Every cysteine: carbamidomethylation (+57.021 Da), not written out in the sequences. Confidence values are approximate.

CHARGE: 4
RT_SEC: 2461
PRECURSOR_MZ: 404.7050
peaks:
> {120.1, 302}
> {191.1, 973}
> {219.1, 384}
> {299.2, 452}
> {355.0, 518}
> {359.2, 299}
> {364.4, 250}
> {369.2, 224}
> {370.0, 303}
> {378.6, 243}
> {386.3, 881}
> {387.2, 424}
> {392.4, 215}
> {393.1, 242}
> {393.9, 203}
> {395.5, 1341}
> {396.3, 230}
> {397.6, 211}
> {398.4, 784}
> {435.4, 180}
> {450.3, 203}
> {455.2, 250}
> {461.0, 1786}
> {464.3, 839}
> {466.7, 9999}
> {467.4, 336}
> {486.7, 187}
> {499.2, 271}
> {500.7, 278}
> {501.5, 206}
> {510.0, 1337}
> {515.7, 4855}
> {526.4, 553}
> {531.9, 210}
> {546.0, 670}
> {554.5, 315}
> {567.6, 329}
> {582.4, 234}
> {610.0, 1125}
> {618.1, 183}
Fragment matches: 299.2 y(2) +NR(+10.01) | 398.4 y(3) +V | 526.4 y(4) +Q | 466.7 y(11)+++ | 515.7 y(12)+++ +F | 219.1 b(2) +AF | 464.3 b(8)++ | 546.0 b(9)++ +Y | 610.0 b(10)++ +Q | 191.1 a(2) | 510.0 y(12)-H2O+++ or y(12)-NH3+++ | 120.1 immonium F
Candidates, best first:
#1 AFYTHGHLYQVNR(+10.01) 0.99
Calculated mass: 1614.7931 Da
Mass error: -1.3 ppm
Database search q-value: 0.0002
Organism: Staphylococcus aureus
Observed mass: 1614.791 Da
Residues the ladder does not order: Y3-L8, N12-R13

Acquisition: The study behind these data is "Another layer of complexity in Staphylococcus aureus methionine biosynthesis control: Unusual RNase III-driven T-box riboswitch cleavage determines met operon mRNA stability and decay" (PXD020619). Taxonomy: Staphylococcus aureus subsp. aureus str. Newman. The enzyme used for digestion was trypsin. Precursors were fragmented using CID. Fragment m/z values are accurate only to about 0.5.